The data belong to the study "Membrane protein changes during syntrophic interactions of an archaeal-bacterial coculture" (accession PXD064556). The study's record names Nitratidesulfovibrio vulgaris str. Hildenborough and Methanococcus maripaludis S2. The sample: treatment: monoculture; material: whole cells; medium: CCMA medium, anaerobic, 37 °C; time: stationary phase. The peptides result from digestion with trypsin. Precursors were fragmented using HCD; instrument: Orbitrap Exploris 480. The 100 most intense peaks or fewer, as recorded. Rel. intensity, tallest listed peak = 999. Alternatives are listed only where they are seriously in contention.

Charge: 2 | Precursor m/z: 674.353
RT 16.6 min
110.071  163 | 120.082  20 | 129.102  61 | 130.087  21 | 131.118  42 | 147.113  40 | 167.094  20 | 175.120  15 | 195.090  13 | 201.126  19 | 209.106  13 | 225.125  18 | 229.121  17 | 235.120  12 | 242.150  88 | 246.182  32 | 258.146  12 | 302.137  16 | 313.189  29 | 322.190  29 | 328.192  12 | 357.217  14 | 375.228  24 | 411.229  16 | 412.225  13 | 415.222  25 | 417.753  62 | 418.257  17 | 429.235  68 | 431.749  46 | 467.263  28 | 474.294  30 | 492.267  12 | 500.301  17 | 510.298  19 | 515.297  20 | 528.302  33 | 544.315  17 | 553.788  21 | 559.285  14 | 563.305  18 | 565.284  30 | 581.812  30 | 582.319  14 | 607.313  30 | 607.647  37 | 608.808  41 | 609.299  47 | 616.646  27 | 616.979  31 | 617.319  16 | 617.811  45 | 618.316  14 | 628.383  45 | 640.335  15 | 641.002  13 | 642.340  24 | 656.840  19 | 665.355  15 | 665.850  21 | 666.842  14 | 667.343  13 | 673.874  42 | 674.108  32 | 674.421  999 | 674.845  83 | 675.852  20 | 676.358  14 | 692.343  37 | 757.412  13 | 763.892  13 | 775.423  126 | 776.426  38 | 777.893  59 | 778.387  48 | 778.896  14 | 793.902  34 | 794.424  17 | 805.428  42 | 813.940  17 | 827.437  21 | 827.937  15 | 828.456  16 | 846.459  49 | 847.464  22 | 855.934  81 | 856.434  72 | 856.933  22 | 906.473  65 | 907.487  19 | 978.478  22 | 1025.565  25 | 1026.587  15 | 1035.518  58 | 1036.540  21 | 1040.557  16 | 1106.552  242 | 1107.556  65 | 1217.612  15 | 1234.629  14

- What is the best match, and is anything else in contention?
  1. IQAETIEEMRK | 99%

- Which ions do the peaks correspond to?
  y1-H2O+ at 129.10, y1-NH3+ at 130.09, y1+ at 147.11, b2-NH3+ at 225.13, b2+ at 242.15, internal AET at 302.14, b3+ at 313.19, internal AETI at 415.22, y9++ at 553.79, y4+ at 563.31, y10-H2O++ at 608.81, y10-NH3++ at 609.30, y10++ at 617.81, y10++ M+1 at 618.32, prec-H2O++ at 665.36, prec-NH3++ at 665.85, y5+ at 692.34, y6+ at 805.43, y7+ at 906.47, y8+ at 1035.52, y9+ at 1106.55, y9+ M+1 at 1107.56, y10+ at 1234.63
Probable co-eluting peptide: KRTEIPHANDTSFGVGHAPLSTTEK [z=4] - b4+ at 515.30, y5+ at 565.28, b5+ at 628.38, y7+ at 775.42, y8+ at 846.46